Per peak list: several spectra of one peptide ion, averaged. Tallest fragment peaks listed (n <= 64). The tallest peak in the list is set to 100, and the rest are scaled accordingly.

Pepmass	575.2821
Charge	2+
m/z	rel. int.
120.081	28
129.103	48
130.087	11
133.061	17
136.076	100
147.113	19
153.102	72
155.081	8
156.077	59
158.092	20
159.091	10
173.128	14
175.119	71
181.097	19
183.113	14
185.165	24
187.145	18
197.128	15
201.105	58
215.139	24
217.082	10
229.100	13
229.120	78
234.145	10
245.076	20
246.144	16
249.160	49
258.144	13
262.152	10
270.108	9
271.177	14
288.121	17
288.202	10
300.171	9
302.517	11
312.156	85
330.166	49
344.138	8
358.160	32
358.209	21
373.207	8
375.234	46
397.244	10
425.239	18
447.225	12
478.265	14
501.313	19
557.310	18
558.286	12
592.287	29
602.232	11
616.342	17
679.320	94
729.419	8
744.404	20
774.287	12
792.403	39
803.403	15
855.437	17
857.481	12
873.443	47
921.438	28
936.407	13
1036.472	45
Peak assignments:
y1 175.119
y2 262.152
y3 375.234
y5 592.287
y6 679.320
y7 792.403
y8 921.438
y9 1036.472
b2 229.120
b3 358.160
y1-NH3 158.092
y3-NH3 358.209
a3 330.166
int. LSG 258.144
Candidate: IDELSGC[Carbamidomethyl]ISR (very high)
Chemical formula: C46H80N14O18S; Calculated mass: 1148.5496 Da; Intensity explained: 34%; Order taken from the database: G6-C7

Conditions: Species sampled: Escherichia coli. The fragments were produced by HCD.